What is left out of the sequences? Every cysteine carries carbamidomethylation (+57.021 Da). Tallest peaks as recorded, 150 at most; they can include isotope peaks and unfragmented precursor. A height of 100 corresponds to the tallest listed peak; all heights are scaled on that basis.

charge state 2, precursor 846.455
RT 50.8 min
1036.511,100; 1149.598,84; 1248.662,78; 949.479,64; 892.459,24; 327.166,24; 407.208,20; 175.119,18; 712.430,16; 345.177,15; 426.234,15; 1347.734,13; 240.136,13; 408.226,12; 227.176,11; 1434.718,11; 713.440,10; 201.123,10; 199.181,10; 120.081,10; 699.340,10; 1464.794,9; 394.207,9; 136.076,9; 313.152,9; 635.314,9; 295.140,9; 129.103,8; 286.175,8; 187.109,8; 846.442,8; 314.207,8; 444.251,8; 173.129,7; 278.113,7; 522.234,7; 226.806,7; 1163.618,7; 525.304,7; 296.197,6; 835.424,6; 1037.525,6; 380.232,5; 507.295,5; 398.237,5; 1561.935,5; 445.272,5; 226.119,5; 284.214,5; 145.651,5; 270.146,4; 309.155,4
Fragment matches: 175.119: y1 +R, 407.208: y3 +TM, 522.234: y4 +D, 635.314: y5 +I, 892.459: y8 +GSL, 949.479: y9 +G, 1036.511: y10 +S, 1149.598: y11 +L, 1248.662: y12 +V, 1347.734: y13 +V, 345.177: b4, 444.251: b5 +V, 240.136: b3-H2O, 327.166: b4-H2O, 426.234: b5-H2O, 525.304: b6-H2O, 173.129: int SI-CO, 187.109: int SV, 199.181: int LI-CO, 201.123: int SI, 227.176: int LI, 286.175: int SVV, 296.197: int SLI-H2O, 314.207: int SLI
Best hit: GSISVVLSGGSLIDTMR
Reliability: 99%
Could also be: nothing close
Modified residues: none
Chemical formula: C71H126N20O25S
Theoretical neutral mass: 1690.8924 Da
Explained intensity: 73%
Bond coverage: 10 of 16
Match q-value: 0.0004
From protein: Probable 6-phosphogluconolactonase (OLEA9_A106183, A0A8S0UHM9)
Position in protein: 39-55
Protein's organism: Olea europaea
Order not fixed by the main ion series: G1-S4, G10-L12, T15-M16

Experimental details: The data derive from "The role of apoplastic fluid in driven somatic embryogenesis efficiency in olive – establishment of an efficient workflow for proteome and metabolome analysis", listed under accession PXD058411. The sample was prepared from Olea europaea subsp. europaea. The study develops a workflow to analyse proteins and metabolites secreted by olive embryogenic cultures into their liquid conditioned medium, to explore factors affecting somatic embryogenesis competence. Secreted proteins were concentrated by lyophilization, precipitated, and identified by LC-MS/MS, while metabolites were profiled by NMR against fresh control medium. Conditions of this sample: strain: cultivar Galega vulgar, embryogenic line; material: conditioned culture medium (secretome). Digestion protease: trypsin. Instrument: Orbitrap Exploris 240.